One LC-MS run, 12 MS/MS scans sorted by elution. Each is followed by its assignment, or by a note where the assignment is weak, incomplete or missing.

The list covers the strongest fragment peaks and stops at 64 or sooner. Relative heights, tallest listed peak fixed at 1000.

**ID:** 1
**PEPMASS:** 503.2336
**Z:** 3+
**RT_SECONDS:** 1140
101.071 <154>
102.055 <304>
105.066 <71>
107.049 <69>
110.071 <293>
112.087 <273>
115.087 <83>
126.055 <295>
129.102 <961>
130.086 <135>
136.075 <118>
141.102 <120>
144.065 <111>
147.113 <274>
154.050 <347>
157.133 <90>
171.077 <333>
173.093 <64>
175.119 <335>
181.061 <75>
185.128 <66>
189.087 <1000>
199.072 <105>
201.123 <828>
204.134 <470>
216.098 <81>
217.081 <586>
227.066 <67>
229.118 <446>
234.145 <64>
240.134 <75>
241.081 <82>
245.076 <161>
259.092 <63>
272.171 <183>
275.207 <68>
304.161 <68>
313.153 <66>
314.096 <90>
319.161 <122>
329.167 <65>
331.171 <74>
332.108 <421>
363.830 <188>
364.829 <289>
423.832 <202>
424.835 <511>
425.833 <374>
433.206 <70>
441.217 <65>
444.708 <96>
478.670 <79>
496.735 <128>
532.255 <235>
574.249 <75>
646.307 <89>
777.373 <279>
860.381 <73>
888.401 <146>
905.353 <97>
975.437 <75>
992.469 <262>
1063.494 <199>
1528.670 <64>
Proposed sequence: SEDIASQSNKEN[Deamidated]GK
Conf.: 99%
Alternative assignments: none found
Taxon: Homo sapiens
Order taken from the database: S1-E2, S6-Q7, S8-E11
Assigned peaks: imm Q = 101.071 | imm E = 102.055 | y1-H2O+ = 129.102 | y1-NH3+ = 130.086 | y1+ = 147.113 | a2+ = 189.087 | b2-H2O+ = 199.072 | y2+ = 204.134 | b2+ = 217.081 | b3-H2O+ = 314.096 | y3+ = 319.161 | b3+ = 332.108 | y8-NH3++ = 444.708 | y9++ = 496.735 | y10++ = 532.255 | y12++ = 646.307 | y7+ = 777.373 | y8-NH3+ = 888.401 | y9-NH3+ = 975.437 | y9+ = 992.469 | y10+ = 1063.494

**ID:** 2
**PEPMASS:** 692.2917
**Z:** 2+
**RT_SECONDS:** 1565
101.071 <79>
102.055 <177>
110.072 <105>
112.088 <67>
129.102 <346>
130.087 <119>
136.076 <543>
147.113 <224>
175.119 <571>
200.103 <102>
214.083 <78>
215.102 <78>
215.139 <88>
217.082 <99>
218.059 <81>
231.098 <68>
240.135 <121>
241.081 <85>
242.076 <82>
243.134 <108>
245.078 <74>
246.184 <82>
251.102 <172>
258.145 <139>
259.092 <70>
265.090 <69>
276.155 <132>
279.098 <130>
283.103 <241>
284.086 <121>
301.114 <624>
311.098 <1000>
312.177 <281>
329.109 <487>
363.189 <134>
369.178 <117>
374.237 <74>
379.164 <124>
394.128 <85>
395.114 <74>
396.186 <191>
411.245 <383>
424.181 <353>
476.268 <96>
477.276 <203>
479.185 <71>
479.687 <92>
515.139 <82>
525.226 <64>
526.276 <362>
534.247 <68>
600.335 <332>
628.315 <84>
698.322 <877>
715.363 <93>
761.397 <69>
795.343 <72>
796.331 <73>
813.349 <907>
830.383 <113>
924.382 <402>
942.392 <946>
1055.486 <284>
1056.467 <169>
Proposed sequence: SD[Dehydrated]GSLEDGDDVHR
Conf.: 60%
Alternative assignments: S[Dehydrated]DGSLEDGDDVHR 20%; SDGS[Dehydrated]LEDGDDVHR 10%
Taxon: Homo sapiens
Assigned peaks for the leading candidate: imm E = 102.055 | imm H = 110.072 | imm R-NH3 = 112.088 | y1+ = 175.119 | a3+ = 214.083 | internal DV = 215.102 | internal LE-CO = 215.139 | internal ED-CO = 217.082 | internal GSL-H2O = 240.135 | b3+ = 242.076 | internal LE = 243.134 | internal ED = 245.078 | internal GSL = 258.145 | a4+ = 301.114 | b4-H2O+ = 311.098 | y2+ = 312.177 | b4+ = 329.109 | y3+ = 411.245 | b5-H2O+ = 424.181 | y4+ = 526.276 | y6+ = 698.322 | y7-H2O+ = 795.343 | y7-NH3+ = 796.331 | y7+ = 813.349 | y8-H2O+ = 924.382 | y8+ = 942.392 | y9+ = 1055.486

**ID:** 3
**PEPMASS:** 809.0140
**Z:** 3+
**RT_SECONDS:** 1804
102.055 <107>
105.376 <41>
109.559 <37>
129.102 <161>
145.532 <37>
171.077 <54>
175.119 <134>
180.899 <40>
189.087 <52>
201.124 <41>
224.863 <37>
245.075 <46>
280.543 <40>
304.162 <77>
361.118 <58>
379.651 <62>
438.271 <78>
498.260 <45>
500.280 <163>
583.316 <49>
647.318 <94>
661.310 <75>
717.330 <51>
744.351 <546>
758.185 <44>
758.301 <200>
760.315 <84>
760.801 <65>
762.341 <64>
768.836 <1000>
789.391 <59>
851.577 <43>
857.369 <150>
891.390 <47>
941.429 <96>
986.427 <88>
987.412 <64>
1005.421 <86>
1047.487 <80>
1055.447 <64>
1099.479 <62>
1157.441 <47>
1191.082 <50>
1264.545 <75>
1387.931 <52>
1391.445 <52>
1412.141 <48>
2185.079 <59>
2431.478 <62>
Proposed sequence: DRNENEVESTSSANEDM[Oxidation]PVER as its M+1 isotope
Conf.: 99%
Alternative assignments: none found
Taxon: Homo sapiens
Order taken from the database: D1-E6, S9-A13, P18-V19
Assigned peaks: imm E = 102.055 | y1+ = 175.119 | y2+ = 304.162 | b6++ = 379.651 | y4+ = 500.280 | y5-CH4SO+ = 583.316 | y5+ = 647.318 | b6+ = 758.301 | y6+ = 762.341 | b7+ = 857.369 | y7+ = 891.390 | y8-CH4SO+ = 941.429 | b8+ = 986.427 | y8-H2O+ = 987.412 | y8+ = 1005.421 | b9-H2O+ = 1055.447 | b10-NH3+ = 1157.441

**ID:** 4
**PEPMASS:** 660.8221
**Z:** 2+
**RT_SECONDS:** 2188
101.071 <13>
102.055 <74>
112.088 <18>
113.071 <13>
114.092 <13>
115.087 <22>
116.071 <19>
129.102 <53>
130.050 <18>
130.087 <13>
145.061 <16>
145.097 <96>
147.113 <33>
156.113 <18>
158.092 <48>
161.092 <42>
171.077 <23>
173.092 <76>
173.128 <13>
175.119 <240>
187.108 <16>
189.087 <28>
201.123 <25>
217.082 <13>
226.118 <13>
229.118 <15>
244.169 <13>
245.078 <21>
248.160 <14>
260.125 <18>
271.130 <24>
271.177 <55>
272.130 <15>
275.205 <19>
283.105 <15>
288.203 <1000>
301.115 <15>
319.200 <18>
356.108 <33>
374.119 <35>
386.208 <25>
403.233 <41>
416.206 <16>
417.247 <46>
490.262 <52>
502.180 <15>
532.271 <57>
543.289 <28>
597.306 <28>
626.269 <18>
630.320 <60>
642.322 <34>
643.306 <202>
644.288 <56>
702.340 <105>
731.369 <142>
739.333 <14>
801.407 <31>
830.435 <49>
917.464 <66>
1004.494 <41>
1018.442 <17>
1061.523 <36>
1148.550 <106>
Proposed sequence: TASGSSVTSLD[Dehydrated]GTR
Conf.: 75%
Alternative assignments: TASGSSVTSLDGT[Dehydrated]R 10%
Taxon: Homo sapiens
Assigned peaks for the leading candidate: imm R-NH3 = 112.088 | a2+ = 145.097 | y1-NH3+ = 158.092 | b2+ = 173.092 | y1+ = 175.119 | b3+ = 260.125 | y5+ = 543.289 | y6+ = 630.320 | y7+ = 731.369 | y8+ = 830.435 | y9+ = 917.464 | y10+ = 1004.494 | y11+ = 1061.523 | y12+ = 1148.550

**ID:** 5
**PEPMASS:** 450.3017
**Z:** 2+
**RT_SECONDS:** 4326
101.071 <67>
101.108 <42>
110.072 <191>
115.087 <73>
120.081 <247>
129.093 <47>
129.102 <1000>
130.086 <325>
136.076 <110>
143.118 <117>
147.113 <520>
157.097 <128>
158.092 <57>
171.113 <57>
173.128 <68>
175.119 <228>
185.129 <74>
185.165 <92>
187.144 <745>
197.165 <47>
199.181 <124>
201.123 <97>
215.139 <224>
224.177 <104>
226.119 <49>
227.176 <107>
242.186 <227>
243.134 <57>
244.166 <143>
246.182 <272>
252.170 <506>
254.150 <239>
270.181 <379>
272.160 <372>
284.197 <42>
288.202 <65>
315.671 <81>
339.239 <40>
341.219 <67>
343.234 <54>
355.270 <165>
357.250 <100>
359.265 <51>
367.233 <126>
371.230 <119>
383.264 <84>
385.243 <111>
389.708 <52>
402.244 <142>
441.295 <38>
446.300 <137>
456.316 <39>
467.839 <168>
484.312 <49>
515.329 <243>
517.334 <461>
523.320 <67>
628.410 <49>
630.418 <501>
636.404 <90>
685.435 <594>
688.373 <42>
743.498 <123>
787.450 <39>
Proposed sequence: [Formyl]-KLLASLVK
Conf.: 85%
Alternative assignments: none found
Taxon: Homo sapiens
Order taken from the database: none
Assigned peaks: imm K = 101.108 | a1+ = 129.102 | y1-NH3+ = 130.086 | y1+ = 147.113 | b1+ = 157.097 | internal SL-CO = 173.128 | internal LA = 185.129 | internal LL-CO = 199.181 | internal SL = 201.123 | y4-NH3++ = 215.139 | internal LL = 227.176 | a2+ = 242.186 | y2+ = 246.182 | b2-H2O+ = 252.170 | internal LAS-H2O = 254.150 | b2+ = 270.181 | internal LAS = 272.160 | a3+ = 355.270 | y3+ = 359.265 | internal ASLV = 371.230 | b3+ = 383.264 | internal LLAS = 385.243 | prec-H2O++ = 441.295 | y4+ = 446.300 | y5+ = 517.334 | b5-H2O+ = 523.320 | y6+ = 630.418 | b6-H2O+ = 636.404 | y7+ = 743.498

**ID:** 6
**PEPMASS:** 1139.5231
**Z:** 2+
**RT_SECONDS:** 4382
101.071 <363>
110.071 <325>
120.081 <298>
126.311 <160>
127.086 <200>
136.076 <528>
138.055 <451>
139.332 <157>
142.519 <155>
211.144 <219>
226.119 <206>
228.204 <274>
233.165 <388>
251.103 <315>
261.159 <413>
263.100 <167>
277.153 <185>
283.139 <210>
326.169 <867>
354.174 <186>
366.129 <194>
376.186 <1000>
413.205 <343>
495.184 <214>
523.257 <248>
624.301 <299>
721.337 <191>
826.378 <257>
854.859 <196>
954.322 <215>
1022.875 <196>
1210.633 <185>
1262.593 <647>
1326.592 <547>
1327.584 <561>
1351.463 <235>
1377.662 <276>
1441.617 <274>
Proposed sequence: IFDYSPLDPTQDFNTQM[Oxidation]TK as its M+1 isotope
Conf.: 90%
Alternative assignments: none found
Taxon: Homo sapiens
Order taken from the database: I1-F2, Y4-S5, P6-L7, P9-N14, Q16-K19
Assigned peaks: imm Q = 101.071 | imm F = 120.081 | imm Y = 136.076 | a2+ = 233.165 | b2+ = 261.159 | internal PLD = 326.169 | internal DYS = 366.129 | b3+ = 376.186 | internal SPLD = 413.205 | y4+ = 523.257 | y5+ = 624.301 | y14++ = 826.378 | y11-CH4SO+ = 1262.593 | y11+ = 1326.592 | y11+ isotope = 1327.584 | y12+ = 1441.617

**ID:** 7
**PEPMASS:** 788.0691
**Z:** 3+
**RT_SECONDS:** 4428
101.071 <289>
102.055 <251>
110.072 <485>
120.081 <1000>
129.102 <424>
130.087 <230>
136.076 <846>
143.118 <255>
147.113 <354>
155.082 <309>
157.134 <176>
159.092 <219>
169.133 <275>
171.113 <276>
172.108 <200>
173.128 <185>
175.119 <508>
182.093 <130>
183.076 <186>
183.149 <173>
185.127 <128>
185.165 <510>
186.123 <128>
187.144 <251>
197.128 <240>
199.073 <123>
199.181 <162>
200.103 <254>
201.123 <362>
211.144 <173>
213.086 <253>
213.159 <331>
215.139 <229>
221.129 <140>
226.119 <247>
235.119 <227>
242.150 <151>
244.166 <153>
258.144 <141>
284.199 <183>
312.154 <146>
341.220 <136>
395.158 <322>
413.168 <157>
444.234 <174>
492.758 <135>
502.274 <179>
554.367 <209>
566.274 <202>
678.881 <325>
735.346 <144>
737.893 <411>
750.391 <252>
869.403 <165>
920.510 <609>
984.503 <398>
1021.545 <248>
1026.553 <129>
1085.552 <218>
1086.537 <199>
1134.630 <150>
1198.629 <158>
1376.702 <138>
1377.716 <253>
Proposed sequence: QAETLTQDYIITPHALPM[Oxidation]FR as its M+1 isotope
Conf.: 99%
Alternative assignments: none found
Taxon: Homo sapiens
Order taken from the database: Q1-A2, E3-D8, Y9-I10, A15-L16, M18-F19
Assigned peaks: a1+ = 101.071 | imm E = 102.055 | imm H = 110.072 | imm F = 120.081 | imm Y = 136.076 | internal AL-CO = 157.134 | a2+ = 172.108 | y1+ = 175.119 | b2-H2O+ = 182.093 | b2-NH3+ = 183.076 | internal LP-CO = 183.149 | internal AL = 185.127 | internal TL-CO = 187.144 | internal TL-H2O = 197.128 | b2+ = 200.103 | internal LP = 211.144 | internal TL = 215.139 | y3++ = 235.119 | b4-NH3+ = 413.168 | y7++ = 444.234 | y8++ = 492.758 | y4-CH4SO+ = 502.274 | y4+ = 566.274 | y12++ = 737.893 | y6+ = 750.391 | b8-H2O+ = 869.403 | y8-CH4SO+ = 920.510 | y8+ = 984.503 | y9+ = 1085.552 | y10+ = 1198.629 | b12+ = 1377.716

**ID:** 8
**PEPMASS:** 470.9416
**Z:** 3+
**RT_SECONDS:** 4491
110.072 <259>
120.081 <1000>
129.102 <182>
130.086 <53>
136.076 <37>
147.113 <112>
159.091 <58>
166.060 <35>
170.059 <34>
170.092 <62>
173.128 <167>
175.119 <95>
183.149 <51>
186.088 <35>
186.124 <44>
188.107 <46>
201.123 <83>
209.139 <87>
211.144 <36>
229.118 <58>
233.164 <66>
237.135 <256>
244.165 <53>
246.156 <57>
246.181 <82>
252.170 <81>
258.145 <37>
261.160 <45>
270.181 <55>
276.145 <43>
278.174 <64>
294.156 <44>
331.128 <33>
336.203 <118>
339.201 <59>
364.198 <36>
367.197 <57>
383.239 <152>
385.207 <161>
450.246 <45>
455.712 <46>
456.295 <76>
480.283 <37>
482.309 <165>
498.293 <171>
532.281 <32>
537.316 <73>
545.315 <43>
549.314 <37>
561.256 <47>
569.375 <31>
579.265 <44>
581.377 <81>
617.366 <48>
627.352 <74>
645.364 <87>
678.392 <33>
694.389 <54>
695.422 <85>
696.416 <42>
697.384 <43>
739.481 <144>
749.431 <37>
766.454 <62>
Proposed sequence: [Formyl]-KLDLFANVVHVK
Conf.: 80%
Alternative assignments: none found
Assigned peaks: imm H = 110.072 | imm F = 120.081 | a1+ = 129.102 | y1-NH3+ = 130.086 | y1+ = 147.113 | internal AN = 186.088 | internal LD-CO = 201.123 | internal VH-CO = 209.139 | internal LD = 229.118 | internal LF-CO = 233.164 | internal VH = 237.135 | y2+ = 246.181 | b2-H2O+ = 252.170 | internal LF = 261.160 | b2+ = 270.181 | internal VVH = 336.203 | b3-H2O+ = 367.197 | y3+ = 383.239 | b3+ = 385.207 | internal NVVH = 450.246 | b4-H2O+ = 480.283 | y4+ = 482.309 | b4+ = 498.293 | y5+ = 581.377 | a5+ = 617.366 | b5-H2O+ = 627.352 | b5+ = 645.364 | y6-NH3+ = 678.392 | y6+ = 695.422 | y7-NH3+ = 749.431 | y7+ = 766.454

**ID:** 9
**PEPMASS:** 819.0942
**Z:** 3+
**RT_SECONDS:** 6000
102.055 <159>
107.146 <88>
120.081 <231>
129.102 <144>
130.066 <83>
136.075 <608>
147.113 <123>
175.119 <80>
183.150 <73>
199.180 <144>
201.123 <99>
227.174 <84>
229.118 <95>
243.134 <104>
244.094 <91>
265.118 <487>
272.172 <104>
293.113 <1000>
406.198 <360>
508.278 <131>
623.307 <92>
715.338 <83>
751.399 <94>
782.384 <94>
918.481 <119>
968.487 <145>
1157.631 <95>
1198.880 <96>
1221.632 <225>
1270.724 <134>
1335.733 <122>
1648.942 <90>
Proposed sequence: YELLTSANEVIVEEIKDLM[Oxidation]TK as its M+1 isotope
Conf.: 90%
Alternative assignments: none found
Taxon: Homo sapiens
Order taken from the database: Y1-E2, T5-I11, V12-I15, L18-T20
Assigned peaks: imm E = 102.055 | y1-H2O+ = 129.102 | imm Y = 136.075 | y1+ = 147.113 | internal LL-CO = 199.180 | internal EV-CO = 201.123 | internal LL = 227.174 | internal EV = 229.118 | internal EL = 243.134 | internal NE = 244.094 | a2+ = 265.118 | b2+ = 293.113 | b3+ = 406.198 | y4+ = 508.278 | y5+ = 623.307 | y6+ = 751.399 | y17++ = 968.487 | y10-CH4SO+ = 1157.631 | y10+ = 1221.632 | y11-CH4SO+ = 1270.724

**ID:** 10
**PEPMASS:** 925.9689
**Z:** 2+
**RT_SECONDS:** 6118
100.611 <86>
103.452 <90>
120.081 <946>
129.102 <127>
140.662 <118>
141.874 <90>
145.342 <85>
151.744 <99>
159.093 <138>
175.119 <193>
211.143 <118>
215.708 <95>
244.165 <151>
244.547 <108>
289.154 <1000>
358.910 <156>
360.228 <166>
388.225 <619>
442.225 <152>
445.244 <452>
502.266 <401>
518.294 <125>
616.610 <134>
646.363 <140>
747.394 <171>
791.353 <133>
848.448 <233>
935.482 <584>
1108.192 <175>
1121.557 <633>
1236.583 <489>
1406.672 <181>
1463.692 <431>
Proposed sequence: [Formyl]-LFVGGLDWSTTQETLR
Conf.: 90%
Alternative assignments: none found
Taxon: Homo sapiens
Order taken from the database: L1-F2, T11-Q12, E13-L15
Assigned peaks: imm F = 120.081 | imm W = 159.093 | y1+ = 175.119 | b2+ = 289.154 | a3+ = 360.228 | b3+ = 388.225 | b4+ = 445.244 | b5+ = 502.266 | y4+ = 518.294 | y6+ = 747.394 | y7+ = 848.448 | y8+ = 935.482 | y9+ = 1121.557 | y10+ = 1236.583 | y12+ = 1406.672 | y13+ = 1463.692

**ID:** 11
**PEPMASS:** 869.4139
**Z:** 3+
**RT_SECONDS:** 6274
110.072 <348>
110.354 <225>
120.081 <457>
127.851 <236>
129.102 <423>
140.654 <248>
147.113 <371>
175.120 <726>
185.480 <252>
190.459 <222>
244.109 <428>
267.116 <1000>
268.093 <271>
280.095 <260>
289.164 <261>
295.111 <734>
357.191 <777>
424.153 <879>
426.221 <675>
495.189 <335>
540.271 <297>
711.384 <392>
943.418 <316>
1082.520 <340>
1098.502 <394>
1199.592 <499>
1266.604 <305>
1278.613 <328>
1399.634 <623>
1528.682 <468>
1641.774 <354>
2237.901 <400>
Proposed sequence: M[Oxidation]FEAIGWILEEATEEETALHNR as its M+1 isotope
Conf.: 99%
Alternative assignments: none found
Taxon: Homo sapiens
Order taken from the database: M1-F2, I5-I8, E11-T13, T17-L19
Assigned peaks: imm H = 110.072 | imm F = 120.081 | y1+ = 175.120 | internal GW = 244.109 | a2+ = 267.116 | y2+ = 289.164 | b2+ = 295.111 | internal IGW = 357.191 | b3+ = 424.153 | y3+ = 426.221 | b4+ = 495.189 | y6+ = 711.384 | y19-H2O++ = 1082.520 | y9+ = 1098.502 | y12+ = 1399.634 | y13+ = 1528.682 | y14+ = 1641.774

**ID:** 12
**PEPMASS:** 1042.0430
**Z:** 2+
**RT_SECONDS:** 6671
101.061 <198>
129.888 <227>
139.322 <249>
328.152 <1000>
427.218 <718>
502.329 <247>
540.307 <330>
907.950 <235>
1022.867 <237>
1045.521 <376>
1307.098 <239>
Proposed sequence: [Formyl]-LEGVLAEVAQHYQDTLIR
Conf.: 40%
Alternative assignments: none found
Assigned peaks: b3+ = 328.152 | b4+ = 427.218 | y4+ = 502.329 | b5+ = 540.307

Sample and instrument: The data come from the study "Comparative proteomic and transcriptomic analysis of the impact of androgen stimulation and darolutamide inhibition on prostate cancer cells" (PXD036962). The sample was prepared from Homo sapiens. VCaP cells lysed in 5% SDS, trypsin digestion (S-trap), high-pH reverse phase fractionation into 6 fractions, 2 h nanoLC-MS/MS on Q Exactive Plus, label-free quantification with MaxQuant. Conditions of this sample: strain: VCaP; material: prostate cancer cell line. Proteolytic enzyme: trypsin. Mass spectrometer: Q Exactive Plus. Fragmentation method: HCD.